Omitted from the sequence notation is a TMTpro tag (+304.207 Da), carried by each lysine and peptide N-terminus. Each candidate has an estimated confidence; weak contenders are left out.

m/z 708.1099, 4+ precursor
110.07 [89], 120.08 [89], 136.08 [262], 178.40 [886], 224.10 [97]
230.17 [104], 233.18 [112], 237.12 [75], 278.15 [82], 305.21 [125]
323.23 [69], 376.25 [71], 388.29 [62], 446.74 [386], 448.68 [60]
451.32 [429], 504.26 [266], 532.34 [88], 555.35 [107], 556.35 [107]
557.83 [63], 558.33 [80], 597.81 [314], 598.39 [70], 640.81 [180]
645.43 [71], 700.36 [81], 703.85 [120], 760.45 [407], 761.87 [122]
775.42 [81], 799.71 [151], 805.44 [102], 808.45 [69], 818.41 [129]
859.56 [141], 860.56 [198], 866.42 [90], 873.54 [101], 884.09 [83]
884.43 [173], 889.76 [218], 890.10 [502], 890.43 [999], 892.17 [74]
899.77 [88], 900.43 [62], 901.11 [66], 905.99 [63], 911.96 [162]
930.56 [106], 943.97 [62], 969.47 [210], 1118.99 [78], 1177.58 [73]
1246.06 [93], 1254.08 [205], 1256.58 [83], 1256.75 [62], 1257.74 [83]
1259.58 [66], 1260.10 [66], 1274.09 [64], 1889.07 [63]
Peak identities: none made
Proposed peptide: unidentified

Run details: The biological source of the sample is Saccharomyces cerevisiae. Cells harvested by centrifugation, rinsed with 20% TCA, digested, TMT-labelled and multiplexed; proteome and phosphopeptide-enriched fractions analysed on Orbitrap Fusion Lumos and Orbitrap Eclipse. Sample conditions: strain: W303; material: cells; genotype: wild type; medium: YEPD (yeast extract, peptone, glucose); method: TMT isobaric labelling. The proteins underwent trypsin digestion. These are HCD spectra.